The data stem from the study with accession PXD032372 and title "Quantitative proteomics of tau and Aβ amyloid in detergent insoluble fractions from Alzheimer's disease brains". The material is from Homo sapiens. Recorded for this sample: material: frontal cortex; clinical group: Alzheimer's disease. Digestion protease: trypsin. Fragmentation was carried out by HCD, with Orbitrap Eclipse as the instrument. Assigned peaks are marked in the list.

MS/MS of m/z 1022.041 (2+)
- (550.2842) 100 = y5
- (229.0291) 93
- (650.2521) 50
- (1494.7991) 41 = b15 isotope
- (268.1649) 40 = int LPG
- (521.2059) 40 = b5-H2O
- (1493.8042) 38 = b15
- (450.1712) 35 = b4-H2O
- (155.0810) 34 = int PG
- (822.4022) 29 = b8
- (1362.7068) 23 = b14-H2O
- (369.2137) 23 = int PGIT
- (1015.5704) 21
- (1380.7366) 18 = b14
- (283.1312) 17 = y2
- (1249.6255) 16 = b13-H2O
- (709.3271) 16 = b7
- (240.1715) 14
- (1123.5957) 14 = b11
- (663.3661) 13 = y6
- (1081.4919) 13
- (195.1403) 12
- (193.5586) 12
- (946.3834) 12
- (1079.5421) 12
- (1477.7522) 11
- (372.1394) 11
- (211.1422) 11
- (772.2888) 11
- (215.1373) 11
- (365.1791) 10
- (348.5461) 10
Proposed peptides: {"HNTDAGLLTTVGSLLPGITY": "90%"}
Explained intensity: 61%; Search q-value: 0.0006; Precursor neutral mass: 2042.067 Da; Specificity: one end was not made by the enzyme; Stretches of unproven order: H1-L7, T9-V11, G12-L14, P16-I18, T19-Y20